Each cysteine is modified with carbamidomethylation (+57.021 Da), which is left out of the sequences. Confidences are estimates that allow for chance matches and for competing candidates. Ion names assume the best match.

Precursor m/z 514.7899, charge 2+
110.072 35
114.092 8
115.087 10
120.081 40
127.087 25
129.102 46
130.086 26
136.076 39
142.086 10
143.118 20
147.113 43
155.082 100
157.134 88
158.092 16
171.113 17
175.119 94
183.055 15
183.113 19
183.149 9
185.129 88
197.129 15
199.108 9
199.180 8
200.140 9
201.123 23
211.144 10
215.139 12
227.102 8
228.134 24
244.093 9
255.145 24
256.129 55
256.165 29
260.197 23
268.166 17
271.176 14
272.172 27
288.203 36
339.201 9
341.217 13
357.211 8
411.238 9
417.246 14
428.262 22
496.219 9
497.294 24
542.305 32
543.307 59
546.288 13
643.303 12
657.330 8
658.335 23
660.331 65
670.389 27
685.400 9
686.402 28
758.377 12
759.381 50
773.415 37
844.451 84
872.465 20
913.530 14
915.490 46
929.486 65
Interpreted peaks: {"y1": 175.12, "y2": 288.20, "y3": 417.25, "y4": 546.29, "y5": 660.33, "y6": 773.42, "y7": 844.45, "y8": 915.49, "b2": 185.13, "b3": 256.17, "y1-17": 158.09, "y2-17": 271.18, "y5-17": 643.30, "a2": 157.13}
What it could be:
1) LAALNEELR, 0.99
Mods: none | Error: -0.9 ppm | Intensity explained: 35% | Cleavages seen: 8 of 8 | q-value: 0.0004 | Neutral mass: 1027.565 Da | Order not shown by the fragments: none

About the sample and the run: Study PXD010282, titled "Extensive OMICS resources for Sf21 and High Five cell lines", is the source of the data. Species listed for the study: Spodoptera frugiperda and Trichoplusia ni. The digestion used trypsin. The peak lists were processed by MaxQuant, which moves fragments of known charge to their 1+ m/z.